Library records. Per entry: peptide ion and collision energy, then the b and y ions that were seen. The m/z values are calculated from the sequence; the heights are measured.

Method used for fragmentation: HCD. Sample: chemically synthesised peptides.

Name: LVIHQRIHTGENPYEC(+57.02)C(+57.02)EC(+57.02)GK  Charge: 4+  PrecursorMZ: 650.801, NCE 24
147.113 ... 9 (y1+) / 204.134 ... 21 (y2+) / 213.160 ... 8 (b2+) / 327.123 ... 12 (y5++) / 364.165 ... 29 (y3+) /
407.138 ... 62 (y6++) / 466.925 ... 97 (b12+++) / 471.659 ... 17 (y7++) / 493.208 ... 29 (y4+) / 499.276 ... 64 (b13+++) /
553.630 ... 11 (b14+++) / 596.644 ... 50 (b15+++) / 601.717 ... 64 (y9++) / 642.862 ... 15 (b11++) / 649.988 ... 9 (b16+++) /
653.238 ... 69 (y5+) / 699.884 ... 1000 (b12++) / 746.346 ... 8 (b18+++) / 748.410 ... 21 (b13++) / 799.689 ... 9 (b19+++) /
813.269 ... 177 (y6+) / 829.942 ... 71 (b14++) / 894.463 ... 64 (b15++) / 942.311 ... 235 (y7+) / 1105.375 ... 12 (y8+)

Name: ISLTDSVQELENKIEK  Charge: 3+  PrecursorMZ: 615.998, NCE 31
147.113 ... 96 (y1+) / 201.123 ... 311 (b2+) / 276.155 ... 78 (y2+) / 314.207 ... 16 (b3+) / 389.239 ... 41 (y3+) /
437.256 ... 15 (y7++) / 565.806 ... 39 (y9++) / 615.340 ... 129 (y10++) / 631.377 ... 60 (y5+) / 658.856 ... 156 (y11++) /
716.370 ... 269 (y12++) / 716.383 ... 269 (b7+) / 760.420 ... 80 (y6+) / 766.894 ... 645 (y13++) / 823.436 ... 677 (y14++) /
866.952 ... 1000 (y15++) / 873.504 ... 82 (y7+) / 1002.547 ... 111 (y8+) / 1130.605 ... 130 (y9+) / 1316.706 ... 18 (y11+) /
1431.733 ... 28 (y12+) / 1457.748 ... 21 (b13+)

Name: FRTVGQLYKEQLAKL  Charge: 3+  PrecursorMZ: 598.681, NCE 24
132.102 ... 86 (y1+) / 260.197 ... 351 (y2+) / 304.177 ... 31 (b2+) / 331.234 ... 92 (y3+) / 345.190 ... 53 (b6++) /
401.732 ... 48 (b7++) / 405.224 ... 15 (b3+) / 415.261 ... 54 (y7++) / 483.264 ... 15 (b8++) / 496.792 ... 95 (y8++) /
504.293 ... 59 (b4+) / 547.311 ... 20 (b9++) / 553.334 ... 19 (y9++) / 561.314 ... 444 (b5+) / 572.377 ... 44 (y5+) /
611.833 ... 82 (b10++) / 675.862 ... 196 (b11++) / 689.373 ... 223 (b6+) / 701.419 ... 114 (y6+) / 732.404 ... 233 (b12++) /
745.932 ... 41 (y13++) / 767.922 ... 1000 (b13++) / 802.457 ... 262 (b7+) / 829.514 ... 114 (y7+) / 831.970 ... 178 (b14++) /
965.520 ... 231 (b8+) / 992.578 ... 83 (y8+) / 1093.615 ... 21 (b9+)

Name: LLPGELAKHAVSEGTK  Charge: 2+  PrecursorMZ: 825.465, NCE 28
147.113 ... 52 (y1+) / 227.175 ... 21 (b2+) / 305.182 ... 25 (y3+) / 521.257 ... 26 (y5+) / 691.362 ... 26 (y7+) /
694.413 ... 32 (b7+) / 712.381 ... 1000 (y14++) / 752.412 ... 35 (b15++) / 768.923 ... 59 (y15++) / 828.421 ... 68 (y8+) /
956.516 ... 33 (y9+) / 1027.553 ... 41 (y10+) / 1326.701 ... 15 (y13+) / 1423.754 ... 50 (y14+)

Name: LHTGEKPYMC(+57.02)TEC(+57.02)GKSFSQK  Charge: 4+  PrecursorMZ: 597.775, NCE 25
147.113 ... 22 (y1+) / 251.150 ... 102 (b2+) / 352.198 ... 18 (b3+) / 391.214 ... 5 (y7++) / 471.229 ... 7 (y8++) /
509.272 ... 5 (y4+) / 538.262 ... 8 (b5+) / 574.914 ... 23 (y14+++) / 586.274 ... 7 (y10++) / 596.304 ... 15 (y5+) /
598.265 ... 1000 (b15+++) / 617.613 ... 9 (y15+++) / 666.290 ... 13 (y11++) / 666.357 ... 9 (b6+) / 679.634 ... 47 (y17+++) /
713.317 ... 258 (y18+++) / 724.321 ... 11 (b12++) / 731.810 ... 10 (y12++) / 759.003 ... 11 (y19+++) / 813.341 ... 8 (y13++) /
861.868 ... 16 (y14++)

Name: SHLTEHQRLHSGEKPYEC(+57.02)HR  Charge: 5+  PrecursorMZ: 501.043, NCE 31
175.119 ... 301 (y1+) / 225.098 ... 1000 (b2+) / 236.608 ... 102 (y3++) / 312.178 ... 161 (y2+) / 338.182 ... 193 (b3+) /
353.169 ... 74 (b6++) / 413.883 ... 144 (b10+++) / 421.524 ... 127 (y10+++) / 431.187 ... 432 (y6++) / 439.230 ... 116 (b4+) /
442.894 ... 49 (b11+++) / 472.209 ... 326 (y3+) / 495.249 ... 393 (b8++) / 547.613 ... 138 (b14+++) / 551.791 ... 102 (b9++) /
556.939 ... 126 (y13+++) / 568.273 ... 154 (b5+) / 588.267 ... 230 (y9++) / 599.625 ... 345 (y14+++) / 601.251 ... 392 (y4+) /
620.321 ... 108 (b10++) / 631.783 ... 252 (y10++) / 634.319 ... 93 (b16+++) / 645.311 ... 241 (y15+++) / 663.837 ... 100 (b11++) /
677.333 ... 92 (b17+++) / 688.326 ... 204 (y16+++) / 722.008 ... 142 (y17+++) / 756.854 ... 145 (y12++) / 756.869 ... 145 (b13++) /
764.314 ... 232 (y5+) / 861.367 ... 428 (y6+)

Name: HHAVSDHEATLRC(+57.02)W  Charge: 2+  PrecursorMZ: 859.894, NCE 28
275.125 ... 820 (b2+) / 346.162 ... 134 (b3+) / 365.128 ... 27 (y2+) / 445.231 ... 153 (b4+) / 521.229 ... 35 (y3+) /
532.263 ... 24 (b5+) / 536.753 ... 8 (y8++) / 634.313 ... 23 (y4+) / 637.783 ... 11 (y10++) / 647.290 ... 185 (b6+) /
677.834 ... 75 (b12++) / 687.317 ... 36 (y11++) / 722.836 ... 110 (y12++) / 735.361 ... 52 (y5+) / 757.849 ... 57 (b13++) /
784.349 ... 28 (b7+) / 791.365 ... 1000 (y13++) / 806.398 ... 114 (y6+) / 913.391 ... 50 (b8+) / 935.440 ... 57 (y7+) /
984.428 ... 23 (b9+) / 1072.499 ... 328 (y8+) / 1085.476 ... 10 (b10+) / 1187.526 ... 55 (y9+) / 1198.560 ... 16 (b11+) /
1274.558 ... 225 (y10+) / 1373.627 ... 177 (y11+) / 1444.664 ... 499 (y12+) / 1581.723 ... 25 (y13+)